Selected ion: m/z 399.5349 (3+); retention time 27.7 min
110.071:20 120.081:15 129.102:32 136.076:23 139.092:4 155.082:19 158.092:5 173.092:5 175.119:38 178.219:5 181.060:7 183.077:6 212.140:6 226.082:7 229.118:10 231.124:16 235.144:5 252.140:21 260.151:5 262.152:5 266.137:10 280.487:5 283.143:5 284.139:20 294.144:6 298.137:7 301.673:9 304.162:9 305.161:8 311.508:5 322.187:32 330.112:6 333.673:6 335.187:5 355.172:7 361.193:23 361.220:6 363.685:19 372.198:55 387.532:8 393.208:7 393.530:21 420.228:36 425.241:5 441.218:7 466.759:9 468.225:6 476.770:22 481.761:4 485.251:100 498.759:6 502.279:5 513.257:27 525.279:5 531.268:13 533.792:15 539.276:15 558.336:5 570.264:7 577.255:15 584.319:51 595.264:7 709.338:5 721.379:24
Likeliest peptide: EAM(ox)KHVYFR [99%]
Mods: oxidation on M3
Precursor error: +1.7 ppm
Explained intensity: 45%
Measured neutral mass: 1195.583 Da
Annotated peaks: 175.119 [y1] | 322.187 [y2] | 485.251 [y3] | 584.319 [y4] | 721.379 [y5] | 361.193 [y5(2+)] | 425.241 [y6(2+)] | 498.759 [y7(2+)] | 158.092 [y1-NH3] | 305.161 [y2-NH3] | 468.225 [y3-NH3] | 466.759 [y7-CH4SO(2+)] | 183.077 [b2-H2O] | 330.112 [b3-H2O] | 595.264 [b5-H2O] | 298.137 [b5-H2O(2+)] | 173.092 [a2] | 393.530 [prec-H2O(3+)] | 110.071 [immonium H] | 120.081 [immonium F] | 136.076 [immonium Y]

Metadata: The analysed material came from Homo sapiens. Sample details: extract: HLA-I bound peptides (immunoprecipitation). The peptides were measured without protease digestion. Peptides were fragmented with HCD and the spectra were recorded on Orbitrap Fusion Lumos.